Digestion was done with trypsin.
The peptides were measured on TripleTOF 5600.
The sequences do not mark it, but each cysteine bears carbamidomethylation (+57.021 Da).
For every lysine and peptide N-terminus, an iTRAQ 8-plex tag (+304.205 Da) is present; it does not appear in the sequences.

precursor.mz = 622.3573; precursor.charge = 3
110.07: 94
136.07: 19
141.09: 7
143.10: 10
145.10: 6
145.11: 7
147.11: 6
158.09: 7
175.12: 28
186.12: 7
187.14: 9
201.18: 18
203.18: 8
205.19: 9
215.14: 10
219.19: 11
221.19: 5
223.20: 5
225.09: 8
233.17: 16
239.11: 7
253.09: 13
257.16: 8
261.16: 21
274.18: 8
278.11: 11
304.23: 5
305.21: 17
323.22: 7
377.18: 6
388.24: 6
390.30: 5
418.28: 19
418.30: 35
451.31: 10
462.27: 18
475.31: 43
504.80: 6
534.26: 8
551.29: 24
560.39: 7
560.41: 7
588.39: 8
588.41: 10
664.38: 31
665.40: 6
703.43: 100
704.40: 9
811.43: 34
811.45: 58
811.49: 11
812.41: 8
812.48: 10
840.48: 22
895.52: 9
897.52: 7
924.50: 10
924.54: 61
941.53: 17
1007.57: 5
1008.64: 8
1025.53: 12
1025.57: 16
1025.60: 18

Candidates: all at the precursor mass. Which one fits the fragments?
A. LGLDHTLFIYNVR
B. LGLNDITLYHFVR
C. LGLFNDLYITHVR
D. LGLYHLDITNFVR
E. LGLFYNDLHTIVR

LGLDHTLFIYNVR, candidate A. b and y ions with a match: 14 for A, 5 for B, 5 for C, 5 for D and 5 for E.

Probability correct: 99%
Ion assignments: 175.12 -> y1, 274.18 -> y2, 388.24 -> y3, 551.29 -> y4, 664.38 -> y5, 811.45 -> y6, 924.54 -> y7, 1025.57 -> y8, 418.30 -> b1, 475.31 -> b2, 588.41 -> b3, 703.43 -> b4, 840.48 -> b5, 941.53 -> b6, 158.09 -> y1-NH3, 257.16 -> y2-NH3, 534.26 -> y4-NH3, 1007.57 -> y8-H2O, 462.27 -> b6-H2O 2+, 390.30 -> a1, 560.41 -> a3, 187.14 -> int. TL-CO, 215.14 -> int. TL, 233.17 -> int. LF-CO, 239.11 -> int. HT, 261.16 -> int. LF, 377.18 -> int. YNV, 110.07 -> immonium H, 136.07 -> immonium Y, 305.21 -> whole tag